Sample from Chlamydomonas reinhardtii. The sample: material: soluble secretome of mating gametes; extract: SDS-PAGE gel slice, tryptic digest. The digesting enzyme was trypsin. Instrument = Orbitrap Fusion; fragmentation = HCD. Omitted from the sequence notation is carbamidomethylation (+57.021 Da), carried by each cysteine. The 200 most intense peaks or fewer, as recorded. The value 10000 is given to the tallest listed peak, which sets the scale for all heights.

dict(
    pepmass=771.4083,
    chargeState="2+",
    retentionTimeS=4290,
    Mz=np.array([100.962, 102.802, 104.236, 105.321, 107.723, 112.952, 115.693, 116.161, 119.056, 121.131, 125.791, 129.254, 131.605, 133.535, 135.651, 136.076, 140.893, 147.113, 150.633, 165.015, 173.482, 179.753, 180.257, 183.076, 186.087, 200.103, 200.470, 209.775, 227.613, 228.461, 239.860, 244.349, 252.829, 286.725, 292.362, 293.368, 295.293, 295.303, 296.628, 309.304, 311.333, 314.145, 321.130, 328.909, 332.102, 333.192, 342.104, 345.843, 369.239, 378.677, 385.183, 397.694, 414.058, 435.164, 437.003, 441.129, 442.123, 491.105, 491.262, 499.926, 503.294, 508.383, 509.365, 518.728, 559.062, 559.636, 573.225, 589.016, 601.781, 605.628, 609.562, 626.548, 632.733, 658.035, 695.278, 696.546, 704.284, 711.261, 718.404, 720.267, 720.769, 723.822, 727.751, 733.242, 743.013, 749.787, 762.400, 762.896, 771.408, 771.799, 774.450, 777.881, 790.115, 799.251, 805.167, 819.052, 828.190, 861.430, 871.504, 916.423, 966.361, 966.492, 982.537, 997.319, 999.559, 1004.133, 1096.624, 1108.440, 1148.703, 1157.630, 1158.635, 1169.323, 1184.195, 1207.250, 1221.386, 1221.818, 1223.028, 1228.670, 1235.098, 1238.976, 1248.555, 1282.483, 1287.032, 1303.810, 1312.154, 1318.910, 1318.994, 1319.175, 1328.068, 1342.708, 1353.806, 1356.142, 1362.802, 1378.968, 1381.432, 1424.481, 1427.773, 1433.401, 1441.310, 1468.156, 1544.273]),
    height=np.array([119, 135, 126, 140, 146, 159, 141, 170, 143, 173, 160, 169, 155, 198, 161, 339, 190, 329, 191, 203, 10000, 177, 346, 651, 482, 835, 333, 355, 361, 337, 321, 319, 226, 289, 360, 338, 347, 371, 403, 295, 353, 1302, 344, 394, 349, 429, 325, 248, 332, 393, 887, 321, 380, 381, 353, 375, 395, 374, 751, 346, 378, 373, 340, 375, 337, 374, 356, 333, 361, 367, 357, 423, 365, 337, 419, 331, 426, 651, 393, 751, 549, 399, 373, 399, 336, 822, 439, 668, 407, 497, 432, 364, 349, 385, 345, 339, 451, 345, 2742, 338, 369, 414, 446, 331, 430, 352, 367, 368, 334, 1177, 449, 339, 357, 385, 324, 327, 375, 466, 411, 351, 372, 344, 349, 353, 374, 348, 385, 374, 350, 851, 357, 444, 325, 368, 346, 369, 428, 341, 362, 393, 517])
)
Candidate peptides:
1) AQNAGTQPVLASAWK | 99%
Modified residues: none; Calculated mass: 1540.7998 Da; Error: +1.5 ppm; Matched intensity: 21%; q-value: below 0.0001; Taxon: Chlamydomonas reinhardtii; Measured neutral mass: 1540.802 Da
Ion assignments: 147.113 (y_1); 183.076 (b_2-NH3); 200.103 (b_2); 314.145 (b_3); 333.192 (y_2); 385.183 (b_4); 491.262 (y_4); 762.400 (p-H2O^2); 762.896 (p-NH3^2); 771.408 (p^2); 774.450 (y_7); 871.504 (y_8); 982.537 (y_9-NH3); 999.559 (y_9); 1157.630 (y_11); 1158.635 (y_11 M+1); 1228.670 (y_12); 1342.708 (y_13)